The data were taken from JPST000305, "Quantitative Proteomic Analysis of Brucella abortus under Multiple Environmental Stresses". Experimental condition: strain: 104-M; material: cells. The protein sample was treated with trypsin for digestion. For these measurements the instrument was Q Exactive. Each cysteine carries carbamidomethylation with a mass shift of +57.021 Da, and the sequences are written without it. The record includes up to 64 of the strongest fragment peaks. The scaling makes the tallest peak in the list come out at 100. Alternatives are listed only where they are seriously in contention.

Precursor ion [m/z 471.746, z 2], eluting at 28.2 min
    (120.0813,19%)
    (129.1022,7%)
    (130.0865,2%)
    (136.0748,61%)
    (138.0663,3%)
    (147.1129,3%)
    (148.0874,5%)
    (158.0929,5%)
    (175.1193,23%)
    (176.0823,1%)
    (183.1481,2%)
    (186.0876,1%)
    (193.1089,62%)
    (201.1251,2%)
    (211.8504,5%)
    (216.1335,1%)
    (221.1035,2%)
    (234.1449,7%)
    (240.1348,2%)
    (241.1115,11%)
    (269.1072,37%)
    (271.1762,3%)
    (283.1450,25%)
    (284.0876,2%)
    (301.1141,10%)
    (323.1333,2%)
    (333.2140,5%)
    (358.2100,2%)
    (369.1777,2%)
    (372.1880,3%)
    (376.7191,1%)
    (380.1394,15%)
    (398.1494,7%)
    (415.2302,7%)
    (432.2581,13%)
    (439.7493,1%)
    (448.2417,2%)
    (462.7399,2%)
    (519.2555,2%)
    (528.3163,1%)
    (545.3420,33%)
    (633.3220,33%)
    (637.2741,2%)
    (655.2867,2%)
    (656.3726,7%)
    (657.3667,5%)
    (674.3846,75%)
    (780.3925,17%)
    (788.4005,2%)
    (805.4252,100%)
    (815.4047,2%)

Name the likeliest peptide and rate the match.
#1 HMEIGSIR (very strong)

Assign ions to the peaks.
158.09: y1-NH3
175.12: y1
201.13: int SI
241.11: a2
269.11: b2
271.18: y2-NH3
358.21: y3-NH3
380.14: b3-H2O
398.15: b3
415.23: y4-NH3
432.26: y4
462.74: parent-H2O++
528.32: y5-NH3
545.34: y5
637.27: b6-H2O
655.29: b6
656.37: y6-H2O
674.38: y6
788.40: y7-NH3
805.43: y7
Probably co-isolated: YFGQDVSK (2+, m/z 472.23): y1 147.11, y2 234.14, y3 333.21, y4 448.24, y6 633.32, y7 780.39